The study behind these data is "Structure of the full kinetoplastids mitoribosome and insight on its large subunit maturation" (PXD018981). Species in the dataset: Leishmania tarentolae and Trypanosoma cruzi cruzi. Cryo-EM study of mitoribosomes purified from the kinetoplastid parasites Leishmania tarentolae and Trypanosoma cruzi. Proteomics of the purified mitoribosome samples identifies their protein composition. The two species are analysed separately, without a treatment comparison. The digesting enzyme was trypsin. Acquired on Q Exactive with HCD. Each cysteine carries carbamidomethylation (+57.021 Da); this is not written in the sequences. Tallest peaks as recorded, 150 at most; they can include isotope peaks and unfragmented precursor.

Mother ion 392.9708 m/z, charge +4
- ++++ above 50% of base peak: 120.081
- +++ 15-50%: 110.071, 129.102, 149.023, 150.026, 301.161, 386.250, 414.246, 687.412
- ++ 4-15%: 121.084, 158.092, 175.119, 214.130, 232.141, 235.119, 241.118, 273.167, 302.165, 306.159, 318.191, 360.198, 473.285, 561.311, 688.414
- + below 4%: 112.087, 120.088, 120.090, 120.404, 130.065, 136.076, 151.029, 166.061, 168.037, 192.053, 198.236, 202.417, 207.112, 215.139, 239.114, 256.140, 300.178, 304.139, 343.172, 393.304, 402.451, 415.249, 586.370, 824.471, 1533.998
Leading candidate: RGSIFSPHTILQGR
Estimated confidence: 0.99
Monoisotopic mass: 1567.8583 Da; Intensity explained: 71%; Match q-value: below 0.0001; Protein match: Uncharacterized protein (LtaPh_0302100, A0A640K950); Residues: 444-457; Protein's organism: Leishmania tarentolae; Observed mass: 1567.854 Da
Peak assignments:
* 120.081 = Imm-F
* 110.071 = Imm-H
* 414.246 = b4
* 301.161 = b3
* 386.250 = a4
* 687.412 = y6
* 235.119 = int PH
* 273.167 = a3
* 175.119 = y1
* 360.198 = y3
* 214.130 = b2
* 232.141 = y2
* 688.414 = y6 isotope
* 158.092 = y1-NH3
* 473.285 = y4
* 302.165 = b3 isotope
* 561.311 = b5
* 343.172 = y3-NH3
* 586.370 = y5
* 415.249 = b4 isotope
* 824.471 = y7
* 215.139 = int TI
* 239.114 = int HT
* 112.087 = Imm-R-NH3